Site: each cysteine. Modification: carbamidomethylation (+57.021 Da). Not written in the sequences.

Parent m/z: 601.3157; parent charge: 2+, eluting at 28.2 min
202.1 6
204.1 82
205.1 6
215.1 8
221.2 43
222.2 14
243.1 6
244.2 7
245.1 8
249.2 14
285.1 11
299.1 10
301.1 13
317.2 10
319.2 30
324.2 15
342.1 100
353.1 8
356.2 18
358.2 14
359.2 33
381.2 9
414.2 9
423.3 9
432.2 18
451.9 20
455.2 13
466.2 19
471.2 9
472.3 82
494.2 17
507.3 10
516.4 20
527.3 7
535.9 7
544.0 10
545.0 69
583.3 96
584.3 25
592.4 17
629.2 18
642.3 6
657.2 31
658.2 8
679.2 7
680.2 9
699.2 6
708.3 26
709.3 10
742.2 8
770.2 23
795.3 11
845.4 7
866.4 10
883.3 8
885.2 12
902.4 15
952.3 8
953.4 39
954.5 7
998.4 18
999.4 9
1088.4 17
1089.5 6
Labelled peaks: y2 = 204.1, y3 = 319.2, y4 = 432.2, y6 = 708.3, y7 = 845.4, y7(2+) = 423.3, y8 = 902.4, y8(2+) = 451.9, y9(2+) = 516.4, y10 = 1088.4, y10(2+) = 545.0, b5 = 494.2, b6 = 657.2, b7 = 770.2, b8 = 883.3, b9 = 998.4, y3-H2O = 301.1, y5-H2O = 527.3, y10-H2O(2+) = 535.9, a6 = 629.2, y4-H2O or y7-H2O(2+) = 414.2, precursor-H2O(2+) = 592.4, b6 13C = 658.2, y6 13C = 709.3, b9 13C = 999.4, y10 13C = 1089.5
Best hit: IGEGHYILDGK
Confidence in the match: high
Chemical formula: C54H84N14O17
Intensity explained: 41%
Source protein: UPF0053 protein YhdP (yhdP, O07585)
Location: 356-366

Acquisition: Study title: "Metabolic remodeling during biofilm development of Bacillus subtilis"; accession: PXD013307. Derived from Bacillus subtilis subsp. subtilis NCIB 3610 = ATCC 6051 = DSM 10. Sample details: strain: NCIB 3610; material: pellicle biofilm cells; time: 32 h. Digestion of the proteins employed trypsin. The spectra were recorded with HCD fragmentation. Fragment tolerance: 0.5 m/z.